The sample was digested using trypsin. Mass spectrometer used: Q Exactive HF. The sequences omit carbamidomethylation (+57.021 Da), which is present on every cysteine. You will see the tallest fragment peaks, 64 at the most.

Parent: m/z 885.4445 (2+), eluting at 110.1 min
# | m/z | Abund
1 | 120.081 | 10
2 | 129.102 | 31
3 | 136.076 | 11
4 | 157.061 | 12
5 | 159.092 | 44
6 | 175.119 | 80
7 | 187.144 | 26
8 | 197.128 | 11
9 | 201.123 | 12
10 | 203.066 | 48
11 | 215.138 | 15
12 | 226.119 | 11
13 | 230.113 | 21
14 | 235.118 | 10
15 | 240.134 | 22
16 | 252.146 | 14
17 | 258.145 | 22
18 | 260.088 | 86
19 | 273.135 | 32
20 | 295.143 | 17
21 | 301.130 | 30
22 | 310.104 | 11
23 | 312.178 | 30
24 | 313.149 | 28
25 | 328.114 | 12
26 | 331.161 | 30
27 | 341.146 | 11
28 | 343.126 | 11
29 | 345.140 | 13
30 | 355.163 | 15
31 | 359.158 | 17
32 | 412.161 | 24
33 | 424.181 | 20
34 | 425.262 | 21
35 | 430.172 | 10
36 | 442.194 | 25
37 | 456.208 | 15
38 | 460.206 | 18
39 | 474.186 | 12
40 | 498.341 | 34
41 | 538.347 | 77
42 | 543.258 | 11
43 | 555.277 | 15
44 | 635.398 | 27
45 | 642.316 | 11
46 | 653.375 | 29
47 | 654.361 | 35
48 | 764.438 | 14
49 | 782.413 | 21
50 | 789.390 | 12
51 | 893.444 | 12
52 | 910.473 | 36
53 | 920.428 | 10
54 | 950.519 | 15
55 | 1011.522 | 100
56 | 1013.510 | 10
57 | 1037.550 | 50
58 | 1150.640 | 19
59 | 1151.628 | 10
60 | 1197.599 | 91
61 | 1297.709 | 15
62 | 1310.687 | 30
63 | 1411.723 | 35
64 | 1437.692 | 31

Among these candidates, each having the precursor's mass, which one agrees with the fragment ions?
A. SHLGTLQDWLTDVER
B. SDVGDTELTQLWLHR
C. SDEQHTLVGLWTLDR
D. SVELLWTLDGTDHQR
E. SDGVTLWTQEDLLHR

Select E (SDGVTLWTQEDLLHR). The number of matched b and y ions is 1 for A, 7 for B, 2 for C, 1 for D and 15 for E.

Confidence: 99%
Explained peaks:
m/z 1011.522: y8
m/z 1197.599: y9
m/z 260.088: b3
m/z 175.119: y1
m/z 538.347: y4
m/z 203.066: b2
m/z 159.092: imm. W
m/z 910.473: y7
m/z 1411.723: y11
m/z 312.178: y2
m/z 331.161: a4
m/z 1310.687: y10
m/z 653.375: y5
m/z 187.144: int(TL-CO)
m/z 442.194: b5-H2O
m/z 258.145: int(GVT)
m/z 240.134: int(GVT-H2O)
m/z 782.413: y6
m/z 425.262: y3
m/z 230.113: int(TQ)
m/z 460.206: b5
m/z 359.158: b4
m/z 555.277: b6-H2O
m/z 215.138: int(TL)
m/z 893.444: y7-NH3
m/z 474.186: int(TQED)
m/z 789.390: b14-H2O(2+)
m/z 201.123: int(VT)
m/z 197.128: int(TL-H2O)
m/z 341.146: b4-H2O